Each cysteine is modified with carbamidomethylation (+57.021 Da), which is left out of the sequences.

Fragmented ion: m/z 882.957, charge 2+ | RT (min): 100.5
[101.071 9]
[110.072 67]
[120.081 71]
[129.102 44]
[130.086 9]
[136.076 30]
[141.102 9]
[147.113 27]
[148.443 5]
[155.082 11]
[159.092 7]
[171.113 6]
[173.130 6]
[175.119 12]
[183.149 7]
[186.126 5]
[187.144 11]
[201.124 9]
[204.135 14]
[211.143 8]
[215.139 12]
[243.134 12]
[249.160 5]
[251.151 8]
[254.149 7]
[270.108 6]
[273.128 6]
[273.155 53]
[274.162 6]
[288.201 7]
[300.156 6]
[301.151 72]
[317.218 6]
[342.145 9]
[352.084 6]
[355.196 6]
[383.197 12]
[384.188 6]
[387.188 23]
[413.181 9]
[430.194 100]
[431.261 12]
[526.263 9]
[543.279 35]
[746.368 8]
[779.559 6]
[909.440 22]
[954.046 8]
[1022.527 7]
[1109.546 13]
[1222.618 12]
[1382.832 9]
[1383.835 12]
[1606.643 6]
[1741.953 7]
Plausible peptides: {"(+43.01)-SGIEILSLYDAENLGK": "confident, 99%"}
Molecular formula: C77H125N19O28; Intensity explained: 56%; Bonds covered: 11 of 15; Protein match: Long-chain-fatty-acid--CoA ligase 5 (ACSL5, Q9ULC5); Residues the ladder does not order: S1-I3, D10-E12
Labelled peaks: y1-H2O+ (129.10), y1-NH3+ (130.09), Y immonium (136.08), y1+ (147.11), internal GI (171.11), internal LS-CO (173.13), y2-H2O+ (186.13), internal LS (201.12), y2+ (204.14), internal IE-CO (215.14), internal IE (243.13), a3+ (273.16), internal GIE (300.16), b3+ (301.15), y3+ (317.22), b4+ (430.19), y4+ (431.26), b5+ (543.28), y7+ (746.37), y8+ (909.44), y9+ (1022.53), y10+ (1109.55)

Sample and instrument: The sample under study is from Homo sapiens. Enzyme used for proteolysis: trypsin. Which fragmentation method? HCD.